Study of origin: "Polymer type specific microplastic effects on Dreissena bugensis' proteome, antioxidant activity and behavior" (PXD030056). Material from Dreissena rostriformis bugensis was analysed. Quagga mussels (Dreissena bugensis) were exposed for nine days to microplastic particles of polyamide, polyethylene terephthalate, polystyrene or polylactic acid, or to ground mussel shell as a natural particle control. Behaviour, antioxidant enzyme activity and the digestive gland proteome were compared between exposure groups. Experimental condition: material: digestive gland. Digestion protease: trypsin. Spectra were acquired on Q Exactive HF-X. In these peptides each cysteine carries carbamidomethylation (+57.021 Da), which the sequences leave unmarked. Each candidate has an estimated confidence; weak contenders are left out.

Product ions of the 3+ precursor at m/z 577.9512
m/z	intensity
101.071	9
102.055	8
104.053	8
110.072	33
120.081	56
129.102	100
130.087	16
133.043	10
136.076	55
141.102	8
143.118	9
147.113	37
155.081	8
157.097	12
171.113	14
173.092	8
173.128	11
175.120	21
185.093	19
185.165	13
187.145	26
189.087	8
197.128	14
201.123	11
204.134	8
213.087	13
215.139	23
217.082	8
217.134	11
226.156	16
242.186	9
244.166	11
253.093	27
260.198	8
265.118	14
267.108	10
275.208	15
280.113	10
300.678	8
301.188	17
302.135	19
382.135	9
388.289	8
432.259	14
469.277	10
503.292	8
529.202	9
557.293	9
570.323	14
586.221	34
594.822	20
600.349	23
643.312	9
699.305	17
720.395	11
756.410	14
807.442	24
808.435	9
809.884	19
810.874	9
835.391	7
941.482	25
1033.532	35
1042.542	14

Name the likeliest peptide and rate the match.
* LGFEHDPESSNMLKK (very strong, 99%)

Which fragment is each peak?
102.055 imm(E)
104.053 imm(M)
110.072 imm(H)
120.081 imm(F)
129.102 y1-18
130.087 y1-17
143.118 a2
147.113 y1
171.113 b2
275.208 y2
382.135 int(EHD)
388.289 y3
529.202 int(FEHD)
643.312 y11(2+)
699.305 b6
720.395 y6
807.442 y7
809.884 y14(2+)
1033.532 y9

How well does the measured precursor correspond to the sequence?
The computed m/z is 577.9505; the error is therefore +1.2 ppm.

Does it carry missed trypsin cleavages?
The count is 1, after K14.